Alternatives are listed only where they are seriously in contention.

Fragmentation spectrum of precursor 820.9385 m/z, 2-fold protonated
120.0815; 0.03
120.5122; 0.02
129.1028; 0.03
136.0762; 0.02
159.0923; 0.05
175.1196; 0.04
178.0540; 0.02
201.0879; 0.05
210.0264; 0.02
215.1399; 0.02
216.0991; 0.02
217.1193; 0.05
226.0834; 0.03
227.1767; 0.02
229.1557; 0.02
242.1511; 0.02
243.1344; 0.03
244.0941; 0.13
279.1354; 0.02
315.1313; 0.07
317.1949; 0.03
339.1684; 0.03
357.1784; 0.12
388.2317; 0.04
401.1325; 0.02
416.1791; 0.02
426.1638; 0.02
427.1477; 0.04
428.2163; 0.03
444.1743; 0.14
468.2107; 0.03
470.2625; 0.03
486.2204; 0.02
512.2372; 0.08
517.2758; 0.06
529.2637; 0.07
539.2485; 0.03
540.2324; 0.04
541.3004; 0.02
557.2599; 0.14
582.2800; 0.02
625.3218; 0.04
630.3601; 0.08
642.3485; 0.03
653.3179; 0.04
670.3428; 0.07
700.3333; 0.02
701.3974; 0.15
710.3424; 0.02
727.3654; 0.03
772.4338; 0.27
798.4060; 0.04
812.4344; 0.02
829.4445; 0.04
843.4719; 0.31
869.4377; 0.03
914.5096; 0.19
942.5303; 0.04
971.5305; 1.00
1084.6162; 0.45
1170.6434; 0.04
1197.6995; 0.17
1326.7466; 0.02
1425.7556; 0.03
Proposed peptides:
  AENELLGAAAAIEAAAR (almost certain)
Modified residues: none
Molecular formula: C69H117N21O25
Theoretical neutral mass: 1639.8529 Da
Precursor mass error: +5.8 ppm
Intensity explained: 85%
Cleavages seen: 14 of 16
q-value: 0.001
Precursor neutral mass: 1639.862 Da
Peptide ends: one end was not made by the enzyme
Residues whose order the peaks leave open: A1-E2
Ions assigned: y1+ +R 175.1196, y3+ +AA 317.1949, y4+ +A 388.2317, y5+ +E 517.2758, y6+ +I 630.3601, y7+ +A 701.3974, y8+ +A 772.4338, y9+ +A 843.4719, y10+ +A 914.5096, y11+ +G 971.5305, y12+ +L 1084.6162, y13+ +L 1197.6995, y14+ +E 1326.7466, b2+ +AE 201.0879, b3+ +N 315.1313, b4+ +E 444.1743, b5+ +L 557.2599, b6+ +L 670.3428, b7+ +G 727.3654, b8+ +A 798.4060, b9+ +A 869.4377, b4-H2O+ 426.1638, b4-NH3+ 427.1477, b5-H2O+ 539.2485, b5-NH3+ 540.2324, b6-NH3+ 653.3179, b7-NH3+ 710.3424, a4+ 416.1791, a5+ 529.2637, a6+ 642.3485, internal EL-CO 215.1399, internal EN-CO 216.0991, internal EN-H2O 226.0834, internal LL 227.1767, internal LGA 242.1511, internal EL 243.1344, internal EN 244.0941, internal NEL-H2O 339.1684, internal NEL 357.1784, internal NELL 470.2625, internal ENEL 486.2204

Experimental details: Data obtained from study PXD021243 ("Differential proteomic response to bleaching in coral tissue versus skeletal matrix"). Experimental condition: organism: Montipora capitata; material: skeletal matrix; treatment: non-bleached. Digestion of the proteins employed trypsin. MS/MS on Q Exactive, fragmentation by HCD.